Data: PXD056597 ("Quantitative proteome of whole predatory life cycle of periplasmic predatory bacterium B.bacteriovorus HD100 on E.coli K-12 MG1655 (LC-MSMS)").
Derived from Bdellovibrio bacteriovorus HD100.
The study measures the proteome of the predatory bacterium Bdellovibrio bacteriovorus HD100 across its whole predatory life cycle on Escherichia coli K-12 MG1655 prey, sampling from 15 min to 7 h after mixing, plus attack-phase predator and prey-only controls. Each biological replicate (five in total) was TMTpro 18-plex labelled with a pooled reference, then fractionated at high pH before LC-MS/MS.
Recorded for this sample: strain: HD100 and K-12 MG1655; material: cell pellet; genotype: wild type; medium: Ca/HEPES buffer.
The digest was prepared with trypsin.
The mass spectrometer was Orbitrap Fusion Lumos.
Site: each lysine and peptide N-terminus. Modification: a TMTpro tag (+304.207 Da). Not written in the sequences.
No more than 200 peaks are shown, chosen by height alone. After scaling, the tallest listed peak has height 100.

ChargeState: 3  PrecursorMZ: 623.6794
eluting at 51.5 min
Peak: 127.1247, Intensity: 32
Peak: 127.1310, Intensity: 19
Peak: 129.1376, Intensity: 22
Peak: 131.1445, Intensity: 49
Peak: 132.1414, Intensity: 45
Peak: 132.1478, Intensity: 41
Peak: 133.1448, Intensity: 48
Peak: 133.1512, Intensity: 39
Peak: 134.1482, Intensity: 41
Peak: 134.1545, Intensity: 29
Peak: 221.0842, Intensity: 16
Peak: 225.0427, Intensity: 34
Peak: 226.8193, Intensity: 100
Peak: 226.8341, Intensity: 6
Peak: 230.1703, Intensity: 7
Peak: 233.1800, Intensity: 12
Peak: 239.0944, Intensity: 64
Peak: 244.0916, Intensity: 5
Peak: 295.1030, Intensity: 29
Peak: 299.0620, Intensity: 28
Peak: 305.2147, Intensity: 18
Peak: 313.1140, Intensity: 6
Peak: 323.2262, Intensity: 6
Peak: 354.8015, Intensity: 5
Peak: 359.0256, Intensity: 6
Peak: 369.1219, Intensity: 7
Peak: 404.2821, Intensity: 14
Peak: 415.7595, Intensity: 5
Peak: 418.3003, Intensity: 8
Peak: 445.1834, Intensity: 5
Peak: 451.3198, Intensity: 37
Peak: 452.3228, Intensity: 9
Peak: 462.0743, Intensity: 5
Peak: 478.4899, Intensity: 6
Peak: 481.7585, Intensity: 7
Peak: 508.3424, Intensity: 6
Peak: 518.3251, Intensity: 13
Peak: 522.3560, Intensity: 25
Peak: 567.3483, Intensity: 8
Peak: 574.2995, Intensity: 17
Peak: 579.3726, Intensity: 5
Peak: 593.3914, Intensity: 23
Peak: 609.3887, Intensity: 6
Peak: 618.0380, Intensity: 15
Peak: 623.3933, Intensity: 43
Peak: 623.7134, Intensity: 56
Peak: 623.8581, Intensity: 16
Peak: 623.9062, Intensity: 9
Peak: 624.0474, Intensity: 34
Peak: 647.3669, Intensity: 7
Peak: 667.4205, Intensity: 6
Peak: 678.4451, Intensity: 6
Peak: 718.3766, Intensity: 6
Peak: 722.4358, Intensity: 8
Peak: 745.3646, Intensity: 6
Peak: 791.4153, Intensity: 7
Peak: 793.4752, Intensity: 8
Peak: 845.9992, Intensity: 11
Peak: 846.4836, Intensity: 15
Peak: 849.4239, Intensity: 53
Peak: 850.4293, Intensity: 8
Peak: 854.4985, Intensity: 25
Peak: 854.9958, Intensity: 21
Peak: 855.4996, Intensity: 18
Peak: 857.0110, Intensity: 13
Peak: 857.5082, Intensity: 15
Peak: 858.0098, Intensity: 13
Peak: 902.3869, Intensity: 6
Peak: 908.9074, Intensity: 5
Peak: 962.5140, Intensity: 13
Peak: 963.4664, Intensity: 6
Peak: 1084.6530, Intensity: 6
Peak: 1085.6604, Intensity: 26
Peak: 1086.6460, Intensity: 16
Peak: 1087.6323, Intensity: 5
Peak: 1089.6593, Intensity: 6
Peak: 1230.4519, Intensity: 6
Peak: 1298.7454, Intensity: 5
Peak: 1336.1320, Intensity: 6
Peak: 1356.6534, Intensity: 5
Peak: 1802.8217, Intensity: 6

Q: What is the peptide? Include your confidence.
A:
- VNESDINAEAAK (99%)

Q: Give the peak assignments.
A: 451.3198 -> y1 +K, 522.3560 -> y2 +A, 593.3914 -> y3 +A, 722.4358 -> y4 +E, 793.4752 -> y5 +A, 404.2821 -> b1 +V, 518.3251 -> b2 +N, 647.3669 -> b3 +E, 849.4239 -> b5 +SD, 962.5140 -> b6 +I, 305.2147 -> cleaved tag, 127.1247 -> reporter, 127.1310 -> reporter, 129.1376 -> reporter, 131.1445 -> reporter, 132.1414 -> reporter, 132.1478 -> reporter, 133.1448 -> reporter, 133.1512 -> reporter, 134.1482 -> reporter, 134.1545 -> reporter, 452.3228 -> y1 isotope, 850.4293 -> b5 isotope